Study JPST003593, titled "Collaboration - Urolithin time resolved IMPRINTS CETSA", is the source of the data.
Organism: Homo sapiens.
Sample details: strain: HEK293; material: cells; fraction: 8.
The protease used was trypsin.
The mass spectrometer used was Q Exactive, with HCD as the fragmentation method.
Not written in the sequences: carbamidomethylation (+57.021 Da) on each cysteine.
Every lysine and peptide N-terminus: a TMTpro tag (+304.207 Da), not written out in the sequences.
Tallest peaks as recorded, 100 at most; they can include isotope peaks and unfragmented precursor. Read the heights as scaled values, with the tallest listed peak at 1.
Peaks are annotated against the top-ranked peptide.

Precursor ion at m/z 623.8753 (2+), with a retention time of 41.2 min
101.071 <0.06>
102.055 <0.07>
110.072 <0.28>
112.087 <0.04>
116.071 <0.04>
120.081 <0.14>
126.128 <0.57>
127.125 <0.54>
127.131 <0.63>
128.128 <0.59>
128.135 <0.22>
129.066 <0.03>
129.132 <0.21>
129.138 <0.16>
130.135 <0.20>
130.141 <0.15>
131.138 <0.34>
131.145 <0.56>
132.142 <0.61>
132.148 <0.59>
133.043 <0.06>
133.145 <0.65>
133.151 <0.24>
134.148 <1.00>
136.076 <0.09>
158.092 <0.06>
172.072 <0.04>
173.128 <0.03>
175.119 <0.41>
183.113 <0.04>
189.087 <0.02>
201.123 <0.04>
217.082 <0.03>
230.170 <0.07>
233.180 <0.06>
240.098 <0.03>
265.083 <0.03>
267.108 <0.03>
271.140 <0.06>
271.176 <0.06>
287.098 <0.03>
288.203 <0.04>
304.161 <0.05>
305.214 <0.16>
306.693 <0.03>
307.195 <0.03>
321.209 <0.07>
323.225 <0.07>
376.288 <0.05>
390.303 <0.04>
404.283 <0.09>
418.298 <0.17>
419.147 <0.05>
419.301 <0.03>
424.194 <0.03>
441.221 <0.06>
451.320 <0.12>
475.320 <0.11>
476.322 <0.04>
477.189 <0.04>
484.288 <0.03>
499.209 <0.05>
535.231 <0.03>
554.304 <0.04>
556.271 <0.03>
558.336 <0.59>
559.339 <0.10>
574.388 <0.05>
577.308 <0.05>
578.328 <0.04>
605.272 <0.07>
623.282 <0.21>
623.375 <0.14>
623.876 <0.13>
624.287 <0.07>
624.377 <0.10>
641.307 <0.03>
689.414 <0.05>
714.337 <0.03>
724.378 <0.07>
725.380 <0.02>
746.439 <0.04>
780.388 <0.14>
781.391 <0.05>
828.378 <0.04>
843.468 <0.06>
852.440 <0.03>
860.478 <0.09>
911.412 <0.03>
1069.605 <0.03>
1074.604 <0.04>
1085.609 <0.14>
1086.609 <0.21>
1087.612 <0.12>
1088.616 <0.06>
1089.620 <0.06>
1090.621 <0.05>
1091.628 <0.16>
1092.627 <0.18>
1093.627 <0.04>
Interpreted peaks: [(175.119, "y1 +R"), (288.203, "y2 +I"), (558.336, "y5 +GNV"), (843.468, "y8 +AVD"), (404.283, "b1 +V"), (475.320, "b2 +A"), (574.388, "b3 +V"), (689.414, "b4 +D"), (746.439, "b5 +G"), (860.478, "b6 +N"), (158.092, "y1-NH3"), (271.176, "y2-NH3"), (484.288, "y4-NH3"), (376.288, "a1"), (623.876, "prec 2+"), (271.140, "int GNV"), (287.098, "int DGN"), (112.087, "imm. R-NH3"), (305.214, "cleaved tag"), (126.128, "tag reporter"), (127.125, "tag reporter"), (127.131, "tag reporter"), (128.128, "tag reporter"), (128.135, "tag reporter"), (129.132, "tag reporter"), (129.138, "tag reporter"), (130.135, "tag reporter"), (130.141, "tag reporter"), (131.138, "tag reporter"), (131.145, "tag reporter"), (132.142, "tag reporter"), (132.148, "tag reporter"), (133.145, "tag reporter"), (133.151, "tag reporter"), (134.148, "tag reporter"), (476.322, "b2 M+1"), (559.339, "y5 M+1"), (624.377, "prec 2+ M+1")]
Suggested sequence: VAVDGNVIR
Reliability: near certain
Mods: only the fixed ones
Chemical formula: C48[13C]7H96N14[15N]2O16
Cleavages seen: 8 of 8
Taxon: Homo sapiens
Observed mass: 1245.736 Da